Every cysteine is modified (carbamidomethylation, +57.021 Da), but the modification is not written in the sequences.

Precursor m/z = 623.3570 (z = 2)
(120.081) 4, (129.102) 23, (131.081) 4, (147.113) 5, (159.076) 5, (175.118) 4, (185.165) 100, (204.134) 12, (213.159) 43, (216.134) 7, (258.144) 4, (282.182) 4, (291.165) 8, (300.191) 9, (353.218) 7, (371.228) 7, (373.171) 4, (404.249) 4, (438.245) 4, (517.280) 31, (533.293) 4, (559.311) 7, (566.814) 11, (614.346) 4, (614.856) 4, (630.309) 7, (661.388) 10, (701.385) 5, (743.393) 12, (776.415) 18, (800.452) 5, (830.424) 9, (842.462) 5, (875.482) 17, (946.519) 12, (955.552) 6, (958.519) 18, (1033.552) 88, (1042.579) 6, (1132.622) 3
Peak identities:
* 131.081 = internal-SA-CO
* 159.076 = internal-SA
* 185.165 = a2
* 204.134 = y2
* 213.159 = b2
* 216.134 = internal-SK
* 258.144 = internal-KE
* 282.182 = b3-H2O
* 291.165 = y3
* 300.191 = b3
* 353.218 = b4-H2O
* 371.228 = b4
* 373.171 = internal-DKE
* 404.249 = y4
* 438.245 = y8++
* 517.280 = y10++
* 533.293 = y5
* 566.814 = y11++
* 614.346 = p-H2O++
* 661.388 = y6
* 776.415 = y7
* 842.462 = b8
* 875.482 = y8
* 946.519 = y9
* 955.552 = b9
* 1033.552 = y10
* 1042.579 = b10
* 1132.622 = y11
Potential peptides:
  LVSAVDKELSKG, 99%
Calculated mass: 1244.6976 Da
Precursor error: +1.5 ppm
Neutral mass: 1244.699 Da

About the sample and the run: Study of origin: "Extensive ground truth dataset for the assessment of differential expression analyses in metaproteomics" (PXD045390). Cleaved with trypsin. Spectra were recorded on Orbitrap Exploris 480 using HCD fragmentation.